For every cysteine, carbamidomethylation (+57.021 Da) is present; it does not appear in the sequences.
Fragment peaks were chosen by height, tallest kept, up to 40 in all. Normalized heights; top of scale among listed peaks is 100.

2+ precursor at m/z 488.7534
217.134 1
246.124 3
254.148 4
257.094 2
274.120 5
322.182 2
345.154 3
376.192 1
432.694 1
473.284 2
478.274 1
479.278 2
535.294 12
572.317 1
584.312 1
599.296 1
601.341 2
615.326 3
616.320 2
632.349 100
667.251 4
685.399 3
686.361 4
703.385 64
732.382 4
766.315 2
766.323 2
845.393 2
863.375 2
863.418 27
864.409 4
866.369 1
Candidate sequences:
  ICAPGGVFR [possible]
  LCAPGGVFR [possible]
Observed mass: 975.492 Da
Annotated peaks (top candidate): 246.124 a2; 274.120 b2; 322.182 y2; 345.154 b3; 478.274 y4; 535.294 y5; 615.326 y6-17; 632.349 y6; 686.361 y7-17; 703.385 y7; 863.418 y8

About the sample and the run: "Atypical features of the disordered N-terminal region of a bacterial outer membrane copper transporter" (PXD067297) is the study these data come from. The sample was sourced from Caulobacter vibrioides NA1000. Protein cleavage by trypsin. Instrument for these spectra: timsTOF Pro.